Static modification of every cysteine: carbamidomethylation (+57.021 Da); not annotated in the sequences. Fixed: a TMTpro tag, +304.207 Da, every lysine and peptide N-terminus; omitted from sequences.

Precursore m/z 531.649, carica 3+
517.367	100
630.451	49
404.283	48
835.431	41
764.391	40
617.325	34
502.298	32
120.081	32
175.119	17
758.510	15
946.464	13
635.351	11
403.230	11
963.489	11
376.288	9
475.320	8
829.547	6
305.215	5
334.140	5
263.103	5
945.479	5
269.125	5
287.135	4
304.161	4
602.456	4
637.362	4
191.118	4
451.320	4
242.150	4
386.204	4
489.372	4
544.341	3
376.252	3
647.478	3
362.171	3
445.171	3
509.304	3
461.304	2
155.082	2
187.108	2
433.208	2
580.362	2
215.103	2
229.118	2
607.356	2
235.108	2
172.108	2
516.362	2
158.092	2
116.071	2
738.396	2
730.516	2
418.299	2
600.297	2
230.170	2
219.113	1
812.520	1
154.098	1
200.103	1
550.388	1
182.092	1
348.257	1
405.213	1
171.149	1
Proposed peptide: VLLQAFDVVER
How sure: 99%
Alternative assignments: none found
Mods: only the fixed ones; Chemical formula: C67[13C]7H122N16[15N]2O20; Calculated mass: 1591.9258 Da; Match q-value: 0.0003; Species: Rattus norvegicus; Stretches of unproven order: none
Fragment matches:
mz,ion
120.081,imm F
158.092,y1-NH3
172.108,QA-CO internal
175.119,y1
187.108,DV-CO internal
191.118,AF-CO internal
200.103,QA internal
215.103,DV internal
219.113,AF internal
229.118,VE internal
235.108,FD-CO internal
242.150,LQ internal
263.103,FD internal
287.135,y2-NH3
304.161,y2
305.215,cleaved tag
334.140,AFD internal
362.171,FDV internal
376.288,a1
386.204,y3-NH3
403.230,y3
404.283,b1
433.208,AFDV internal
489.372,a2
502.298,y4
517.367,b2
600.297,y5-NH3
602.456,a3
617.325,y5
630.451,b3
730.516,a4
758.510,b4
764.391,y6
812.520,b5-NH3
829.547,b5
835.431,y7
945.479,y8-H2O
946.464,y8-NH3
963.489,y8

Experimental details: The sample material stems from Rattus norvegicus. Recorded for this sample: material: hippocampus; time: aged (70 weeks old at start); tmt mix: ethanol gavage and water gavage rats; fraction: 13. The protease used was trypsin. The measurements were made on Q Exactive HF.